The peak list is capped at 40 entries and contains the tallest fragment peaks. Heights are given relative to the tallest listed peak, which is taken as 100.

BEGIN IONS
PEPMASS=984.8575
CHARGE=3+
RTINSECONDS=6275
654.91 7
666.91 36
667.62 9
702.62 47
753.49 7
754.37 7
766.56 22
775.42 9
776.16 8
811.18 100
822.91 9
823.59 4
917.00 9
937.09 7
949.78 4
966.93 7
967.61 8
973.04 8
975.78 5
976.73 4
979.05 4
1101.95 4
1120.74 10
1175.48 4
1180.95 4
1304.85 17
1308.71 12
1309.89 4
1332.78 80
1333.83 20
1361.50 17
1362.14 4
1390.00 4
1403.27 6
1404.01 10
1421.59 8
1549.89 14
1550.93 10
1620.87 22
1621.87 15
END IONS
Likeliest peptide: VLEMMHLLLDILQAPDPSTLETFLGR
P(correct): 0.45
Alternative assignments: VLEMMHLLLDLLQAPDPSTLETFLGR, 0.45
These differ only by I and L, which have the same mass.
Measured neutral mass: 2951.551 Da
Assignments (first sequence): 654.91 b11²⁺, 666.91 y12²⁺, 702.62 y13²⁺, 766.56 y14²⁺ or b13-H2O²⁺, 775.42 b13²⁺, 811.18 b14²⁺, 822.91 y15²⁺, 917.00 b16²⁺, 937.09 y17²⁺, 967.61 b8, 979.05 precursor-H2O³⁺, 1120.74 y10, 1175.48 y21²⁺, 1180.95 b21²⁺, 1304.85 b23²⁺, 1308.71 b11, 1309.89 b11 isotope, 1332.78 y12, 1333.83 y12 isotope, 1361.50 b24²⁺, 1390.00 b25²⁺, 1404.01 y13 or b12-H2O, 1549.89 b13, 1550.93 b13 isotope, 1620.87 b14, 1621.87 b14 isotope

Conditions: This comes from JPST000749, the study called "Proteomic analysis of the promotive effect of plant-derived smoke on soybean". Sample conditions: organism: Glycine max (soybean). Proteolysis: trypsin. Acquisition was done on LTQ Orbitrap. Expect fragment mass errors of up to 0.5 m/z.